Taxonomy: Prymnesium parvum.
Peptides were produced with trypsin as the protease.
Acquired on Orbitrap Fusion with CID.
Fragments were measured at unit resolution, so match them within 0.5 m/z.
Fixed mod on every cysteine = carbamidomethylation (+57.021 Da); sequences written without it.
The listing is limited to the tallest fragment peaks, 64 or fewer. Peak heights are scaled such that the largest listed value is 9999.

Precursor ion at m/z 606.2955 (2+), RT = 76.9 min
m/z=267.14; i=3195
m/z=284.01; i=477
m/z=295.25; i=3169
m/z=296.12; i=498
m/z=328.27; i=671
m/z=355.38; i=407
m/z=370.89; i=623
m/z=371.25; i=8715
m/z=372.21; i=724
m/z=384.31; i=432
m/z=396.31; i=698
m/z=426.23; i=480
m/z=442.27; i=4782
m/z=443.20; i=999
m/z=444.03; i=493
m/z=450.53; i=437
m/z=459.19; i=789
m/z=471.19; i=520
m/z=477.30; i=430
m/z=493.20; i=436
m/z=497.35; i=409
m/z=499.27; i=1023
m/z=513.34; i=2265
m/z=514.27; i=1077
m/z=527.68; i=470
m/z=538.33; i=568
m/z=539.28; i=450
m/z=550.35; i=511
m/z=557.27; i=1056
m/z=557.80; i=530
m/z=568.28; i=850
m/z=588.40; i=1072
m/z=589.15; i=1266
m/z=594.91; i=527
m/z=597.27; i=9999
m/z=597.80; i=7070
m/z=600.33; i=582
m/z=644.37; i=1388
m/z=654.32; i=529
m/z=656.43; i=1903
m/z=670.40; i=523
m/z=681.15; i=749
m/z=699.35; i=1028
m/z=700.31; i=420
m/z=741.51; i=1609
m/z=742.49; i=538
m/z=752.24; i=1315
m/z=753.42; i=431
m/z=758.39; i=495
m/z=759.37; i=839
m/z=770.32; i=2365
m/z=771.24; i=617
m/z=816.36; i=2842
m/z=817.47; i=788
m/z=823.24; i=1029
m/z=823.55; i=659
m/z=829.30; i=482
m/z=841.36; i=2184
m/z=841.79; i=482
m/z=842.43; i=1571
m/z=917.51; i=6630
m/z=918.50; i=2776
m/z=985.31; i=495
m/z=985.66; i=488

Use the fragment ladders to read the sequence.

The precursor appears at m/z 606.2955 with charge 2+; its neutral mass is 1210.576 Da.

y ions: C-terminus first, starting mass water plus a proton (19.018):
y ion 371.25: +352.23 = unidentified residues
y ion 442.27: +71.02 = A
y ion 513.34: +71.07 = A
y ion 644.37: +131.03 = M
y ion 759.37: +115.00 = D
y ion 816.36: +56.99 = G
y ion 917.51: +101.15 = T
Last y -> MH+ (whole peptide): 294.07 = a gap, perhaps F + F, or F + M(+15.99), or M + Y, or M(+15.99) + M(+15.99)

Reading from the N-terminal end, the b series starts at a proton (1.007):
b2 295.25: +294.24 = a gap, perhaps F + F, or F + M(+15.99), or M + Y, or M(+15.99) + M(+15.99)
b3 396.31: +101.06 = T
b5 568.28: +171.97 = a gap, perhaps A + T, or D + G
b6 699.35: +131.07 = M
b7 770.32: +70.97 = A
b8 841.36: +71.04 = A
Mass difference, last b ion to MH+ minus H2O: 352.21 = unidentified residues

That gives [294.24]TGDMAA[352.23]; these steps do not settle the rest.

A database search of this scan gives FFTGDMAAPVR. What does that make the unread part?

- FF: calculated 294.137, observed 294.24
- PVR: calculated 352.222, observed 352.23
Total: 1210.580 Da calculated, 1210.576 Da from the precursor.

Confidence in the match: 99%
Matched peaks:
mz,ion
597.27,precursor-H2O++
371.25,y3+
917.51,y9+
442.27,y4+
267.14,a2+
295.25,b2+
816.36,y8+
918.50,y9+ iso1
770.32,b7+
513.34,y5+
841.36,b8+
644.37,y6+
752.24,b7-H2O+
699.35,b6+
443.20,y4+ iso1
568.28,b5+
759.37,y7+
459.19,y9++
817.47,y8+ iso1
372.21,y3+ iso1
396.31,b3+
771.24,b7+ iso1
753.42,b7-H2O+ iso1
700.31,b6+ iso1